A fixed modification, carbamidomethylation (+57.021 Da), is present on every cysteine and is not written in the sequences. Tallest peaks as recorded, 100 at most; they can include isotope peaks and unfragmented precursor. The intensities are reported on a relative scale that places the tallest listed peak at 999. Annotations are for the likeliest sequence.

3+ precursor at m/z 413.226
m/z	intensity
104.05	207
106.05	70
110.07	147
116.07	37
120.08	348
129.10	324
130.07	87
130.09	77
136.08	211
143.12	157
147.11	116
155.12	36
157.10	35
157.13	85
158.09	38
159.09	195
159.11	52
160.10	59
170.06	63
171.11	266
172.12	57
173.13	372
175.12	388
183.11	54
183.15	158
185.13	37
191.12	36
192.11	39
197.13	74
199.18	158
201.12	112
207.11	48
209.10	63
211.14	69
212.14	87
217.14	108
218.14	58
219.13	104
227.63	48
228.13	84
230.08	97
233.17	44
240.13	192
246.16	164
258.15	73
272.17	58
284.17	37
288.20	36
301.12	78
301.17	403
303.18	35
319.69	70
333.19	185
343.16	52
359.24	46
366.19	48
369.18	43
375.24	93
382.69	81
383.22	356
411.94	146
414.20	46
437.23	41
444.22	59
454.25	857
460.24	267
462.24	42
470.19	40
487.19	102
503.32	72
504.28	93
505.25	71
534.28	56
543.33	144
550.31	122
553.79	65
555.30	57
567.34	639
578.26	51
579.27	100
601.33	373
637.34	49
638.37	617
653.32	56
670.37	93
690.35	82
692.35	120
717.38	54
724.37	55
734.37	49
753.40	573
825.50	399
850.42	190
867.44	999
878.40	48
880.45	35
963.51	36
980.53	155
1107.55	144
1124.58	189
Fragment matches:
y(1) +R	175.12
y(2) +A	246.16
y(3) +H	383.22
y(3)^2	192.11
y(4) +A	454.25
y(4)^2	227.63
y(5) +L	567.34
y(5)^2	284.17
y(6) +A	638.37
y(6)^2	319.69
y(7) +D	753.40
y(8) +N	867.44
y(9) +L	980.53
y(10)^2 +S	534.28
y(11) +G	1124.58
b(2) +IG	171.11
b(3) +S	258.15
y(1)-NH3	158.09
y(3)-NH3	366.19
y(4)-NH3	437.23
y(5)-NH3	550.31
y(8)-NH3	850.42
y(9)-NH3	963.51
y(11)-NH3	1107.55
y(11)-H2O^2	553.79
b(3)-H2O	240.13
b(7)-H2O	653.32
a(2)	143.12
internal-AL-CO	157.13
internal-SL-CO	173.13
internal-SL-H2O	183.11
internal-AL	185.13
internal-SL	201.12
internal-AH	209.10
internal-LN	228.13
internal-ND	230.08
internal-NDA	301.12
internal-LND	343.16
internal-LNDA	414.20
imm(H)	110.07
b(2) 13C	172.12
Match: IGSLNDALAHAR (confidence 0.99)
Modifications: none; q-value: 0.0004; Protein match: Signal recognition particle subunit SRP68 (Tb04.29M18.150, D6XFC1); Residues: 286-297; Neutral mass: 1236.656 Da; Stretches of unproven order: none

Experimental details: The biological material was derived from Trypanosoma brucei. The sample: material: cells; time: bloodstream form. The sample was digested using trypsin. Tandem mass spectra were obtained on Q Exactive. Charge deconvolution was applied to those fragments whose charge was readable.